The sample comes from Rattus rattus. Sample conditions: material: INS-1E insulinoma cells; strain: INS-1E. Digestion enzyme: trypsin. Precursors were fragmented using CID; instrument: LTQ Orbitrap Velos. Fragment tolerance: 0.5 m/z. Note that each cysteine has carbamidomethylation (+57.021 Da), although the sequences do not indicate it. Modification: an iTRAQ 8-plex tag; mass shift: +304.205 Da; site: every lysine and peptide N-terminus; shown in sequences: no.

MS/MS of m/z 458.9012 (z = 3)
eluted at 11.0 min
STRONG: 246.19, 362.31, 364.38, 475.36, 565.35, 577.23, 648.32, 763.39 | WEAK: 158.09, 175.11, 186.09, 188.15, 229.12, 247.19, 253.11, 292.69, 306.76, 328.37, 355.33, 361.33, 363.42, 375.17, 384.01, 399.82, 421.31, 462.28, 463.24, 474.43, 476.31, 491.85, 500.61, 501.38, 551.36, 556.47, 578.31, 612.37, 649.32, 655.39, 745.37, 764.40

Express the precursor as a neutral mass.
Neutral mass: 1373.682 Da; formula: (m/z − 1.00728) × 3.

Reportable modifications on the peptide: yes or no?
No, none to report.

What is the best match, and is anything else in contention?
GIHDADSEAR, probability 99%

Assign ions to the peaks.
y1-NH3: 158.09
y1: 175.11
y3 2+: 188.15
y2-NH3: 229.12
y2: 246.19
b3 2+: 306.76
b1: 362.31
b1 isotope: 363.42
b4 2+: 364.38
y3: 375.17
b5 2+: 399.82
y4: 462.28
y4 isotope: 463.24
b2: 475.36
b2 isotope: 476.31
b7-H2O 2+: 491.85
b7 2+: 500.61
b8-H2O 2+: 556.47
b8 2+: 565.35
y5: 577.23
y5 isotope: 578.31
b3: 612.37
y6: 648.32
y6 isotope: 649.32
y7-H2O: 745.37
y7: 763.39
y7 isotope: 764.40

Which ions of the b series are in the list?
b1, b2, b3, b4, b5, b7 and b8.

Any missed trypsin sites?
Count: 0.

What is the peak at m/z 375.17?
The annotation at m/z 375.17 is y3, which stands for the last 3 residues (EAR), charge 1+.

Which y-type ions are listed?
y1, y2, y3, y4, y5, y6 and y7.